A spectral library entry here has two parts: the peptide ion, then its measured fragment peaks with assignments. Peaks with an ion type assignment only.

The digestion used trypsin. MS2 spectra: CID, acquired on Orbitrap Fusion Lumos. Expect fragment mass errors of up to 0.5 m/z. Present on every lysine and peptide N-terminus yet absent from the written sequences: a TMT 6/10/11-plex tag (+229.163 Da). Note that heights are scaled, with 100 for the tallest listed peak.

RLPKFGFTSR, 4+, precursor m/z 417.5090
193.71 33 b_1 2+
250.22 31 b_2 2+
363.27 29 y_3
413.05 100 precursor-H2O 4+
536.54 42 y_7 2+
567.23 39 y_5
Estimated probability: 0.95

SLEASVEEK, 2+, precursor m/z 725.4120
376.37 40 y_1
559.30 55 b_3
630.40 32 b_4
634.35 33 y_3
716.43 100 precursor-H2O 2+
733.44 22 y_4
816.46 24 b_6
820.34 42 y_5
891.55 91 y_6
945.34 27 b_7
1020.42 47 y_7
1074.41 29 b_8
1133.57 21 y_8
Estimated probability: 0.99

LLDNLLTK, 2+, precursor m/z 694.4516
343.37 17 b_1
376.32 27 y_1
477.34 30 y_2
571.30 70 b_3
590.47 32 y_3
685.71 100 precursor-H2O 2+
798.65 22 b_5
817.44 69 y_5
911.60 20 b_6
932.38 18 y_6
1045.69 16 y_7
Estimated probability: 0.99

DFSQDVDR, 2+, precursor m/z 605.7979
344.88 18 b_1
389.27 44 y_3
596.91 87 precursor-H2O 2+
822.12 100 b_5
921.45 14 b_6
1036.49 24 b_7
Estimated probability: 0.95